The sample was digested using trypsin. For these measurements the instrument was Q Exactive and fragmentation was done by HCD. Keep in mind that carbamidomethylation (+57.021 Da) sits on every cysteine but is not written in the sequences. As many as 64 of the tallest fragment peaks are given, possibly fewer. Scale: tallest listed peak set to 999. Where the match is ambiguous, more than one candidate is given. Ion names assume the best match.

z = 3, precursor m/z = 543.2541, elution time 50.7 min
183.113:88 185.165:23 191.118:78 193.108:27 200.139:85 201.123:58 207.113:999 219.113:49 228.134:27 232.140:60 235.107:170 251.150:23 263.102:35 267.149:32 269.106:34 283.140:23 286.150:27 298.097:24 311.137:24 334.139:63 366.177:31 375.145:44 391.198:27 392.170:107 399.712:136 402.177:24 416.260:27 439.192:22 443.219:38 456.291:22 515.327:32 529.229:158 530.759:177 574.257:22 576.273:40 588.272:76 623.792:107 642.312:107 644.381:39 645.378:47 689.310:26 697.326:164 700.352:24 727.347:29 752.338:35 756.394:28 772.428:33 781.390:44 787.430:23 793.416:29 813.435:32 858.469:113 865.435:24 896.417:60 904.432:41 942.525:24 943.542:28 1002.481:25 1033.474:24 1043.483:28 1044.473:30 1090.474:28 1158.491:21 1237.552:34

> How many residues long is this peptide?
A total of 13 residues.

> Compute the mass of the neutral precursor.
The expression (m/z − 1.00728) × 3 evaluates to 1626.740 Da.

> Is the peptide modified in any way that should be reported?
Negative.

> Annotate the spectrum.
ion	m/z
y2 +GR	232.140
y3 +C	392.170
y4 +H	529.229
y5 +L	642.312
y6(2+) +R	399.712
y8(2+) +FD	530.759
y9(2+) +D	588.272
y10(2+) +A	623.792
y11(2+) +F	697.326
b2 +SF	235.107
y3-17	375.145
y6-17	781.390
y6-17(2+)	391.198
y7-17	896.417
y8-17	1043.483
a2	207.113
internal FA-28	191.118
internal FA	219.113
internal LH	251.150
internal DF	263.102
internal HC	298.097
internal FAD	334.139

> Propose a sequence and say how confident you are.
1. SFFADFDRLHCGR (99%)